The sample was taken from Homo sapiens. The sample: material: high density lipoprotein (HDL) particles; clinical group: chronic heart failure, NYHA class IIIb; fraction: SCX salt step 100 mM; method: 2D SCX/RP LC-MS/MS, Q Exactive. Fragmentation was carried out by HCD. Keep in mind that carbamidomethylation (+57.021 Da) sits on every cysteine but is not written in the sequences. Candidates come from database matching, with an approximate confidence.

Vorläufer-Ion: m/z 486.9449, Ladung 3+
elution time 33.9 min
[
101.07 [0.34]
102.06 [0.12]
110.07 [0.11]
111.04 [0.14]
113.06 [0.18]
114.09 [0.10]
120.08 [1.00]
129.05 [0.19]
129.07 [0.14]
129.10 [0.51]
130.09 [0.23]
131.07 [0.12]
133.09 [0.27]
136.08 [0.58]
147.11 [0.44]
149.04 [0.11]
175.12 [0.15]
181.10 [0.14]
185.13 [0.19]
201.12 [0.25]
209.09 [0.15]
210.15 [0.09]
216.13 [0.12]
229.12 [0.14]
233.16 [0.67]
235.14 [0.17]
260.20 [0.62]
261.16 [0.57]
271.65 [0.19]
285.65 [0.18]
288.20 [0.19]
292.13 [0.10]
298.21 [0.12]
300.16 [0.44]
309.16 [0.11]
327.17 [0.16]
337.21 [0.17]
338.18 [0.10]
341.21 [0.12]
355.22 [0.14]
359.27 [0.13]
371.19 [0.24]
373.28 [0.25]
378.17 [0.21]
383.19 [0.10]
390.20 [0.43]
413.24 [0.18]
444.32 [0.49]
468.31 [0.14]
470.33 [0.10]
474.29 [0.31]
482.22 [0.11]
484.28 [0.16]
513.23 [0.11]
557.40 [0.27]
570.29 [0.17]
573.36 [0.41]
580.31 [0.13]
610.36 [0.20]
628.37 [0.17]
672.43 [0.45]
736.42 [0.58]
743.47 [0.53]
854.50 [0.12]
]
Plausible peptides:
1. FLEPTQADIALLK, probability 0.99
PTMs: none | Error: -0.1 ppm | Backbone bonds with an ion: 9 of 12 | Protein match: Apolipoprotein(a) (LPA, P08519) | Location: 1897-1909 | Species: Homo sapiens
Peaks accounted for: {"Q immonium": 101.07, "E immonium": 102.06, "F immonium": 120.08, "y1-H2O": 129.10, "y1-NH3": 130.09, "y1": 147.11, "a2": 233.16, "y2": 260.20, "b2": 261.16, "internal IAL": 298.21, "internal ADI": 300.16, "internal PTQ-H2O": 309.16, "internal PTQ": 327.17, "internal ADIA": 371.19, "y3": 373.28, "b3": 390.20, "internal DIAL": 413.24, "y4": 444.32, "internal PTQAD": 513.23, "y5": 557.40, "b5-H2O": 570.29, "y6": 672.43, "y7": 743.47, "y8-NH3": 854.50}